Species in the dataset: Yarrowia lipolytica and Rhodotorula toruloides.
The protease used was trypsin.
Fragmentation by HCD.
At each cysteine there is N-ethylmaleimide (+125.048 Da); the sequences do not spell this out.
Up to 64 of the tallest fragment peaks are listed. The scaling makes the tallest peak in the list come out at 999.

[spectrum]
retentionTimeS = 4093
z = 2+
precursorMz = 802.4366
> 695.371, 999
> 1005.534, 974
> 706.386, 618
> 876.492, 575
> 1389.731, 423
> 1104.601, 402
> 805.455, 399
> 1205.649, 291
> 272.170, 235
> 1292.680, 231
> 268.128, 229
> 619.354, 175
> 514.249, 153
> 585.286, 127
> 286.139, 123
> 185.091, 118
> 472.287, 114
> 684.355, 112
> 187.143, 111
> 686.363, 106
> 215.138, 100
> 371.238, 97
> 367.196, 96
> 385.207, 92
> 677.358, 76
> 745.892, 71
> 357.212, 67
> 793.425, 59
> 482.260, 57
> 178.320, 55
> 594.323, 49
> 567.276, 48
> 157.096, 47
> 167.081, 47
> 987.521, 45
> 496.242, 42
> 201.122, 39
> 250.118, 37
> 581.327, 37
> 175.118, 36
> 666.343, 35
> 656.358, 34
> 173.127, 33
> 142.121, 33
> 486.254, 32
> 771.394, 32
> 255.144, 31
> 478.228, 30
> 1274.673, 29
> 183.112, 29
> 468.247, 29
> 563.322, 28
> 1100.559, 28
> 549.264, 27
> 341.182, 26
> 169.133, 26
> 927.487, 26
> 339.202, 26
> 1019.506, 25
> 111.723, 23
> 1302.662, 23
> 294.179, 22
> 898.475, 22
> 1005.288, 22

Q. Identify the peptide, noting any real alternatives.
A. LTPSTVEAVSFTVPR (confidence 0.99)

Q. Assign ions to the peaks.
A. 175.118 -> y(1), 272.170 -> y(2), 371.238 -> y(3), 472.287 -> y(4), 619.354 -> y(5), 706.386 -> y(6), 805.455 -> y(7), 876.492 -> y(8), 1005.534 -> y(9), 1104.601 -> y(10), 1205.649 -> y(11), 1292.680 -> y(12), 1389.731 -> y(13), 695.371 -> y(13)^2+, 745.892 -> y(14)^2+, 215.138 -> b(2), 255.144 -> y(2)-NH3, 987.521 -> y(9)-H2O, 594.323 -> y(11)-H2O^2+, 1274.673 -> y(12)-H2O, 686.363 -> y(13)-H2O^2+, 294.179 -> b(3)-H2O, 482.260 -> b(5)-H2O, 581.327 -> b(6)-H2O, 187.143 -> a(2), 793.425 -> precursor-H2O^2+, 157.096 -> internal-PS-CO, 167.081 -> internal-PS-H2O, 173.127 -> internal-TV-CO, 183.112 -> internal-TV-H2O, 185.091 -> internal-PS, 201.122 -> internal-TV, 268.128 -> internal-TPS-H2O, 286.139 -> internal-TPS, 385.207 -> internal-PSTV, 514.249 -> internal-PSTVE, 585.286 -> internal-PSTVEA

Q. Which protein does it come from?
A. Coronin (FGENESH: predicted gene_3.247, A0A0K3CBL6, Rhodotorula toruloides), residues 1167 to 1181; it is shared, with other genes numbering 1.

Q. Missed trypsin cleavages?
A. It has none.

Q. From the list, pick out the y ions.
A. y1, y2, y3, y4, y5, y6, y7, y8, y9, y10, y11, y12, y13 and y14.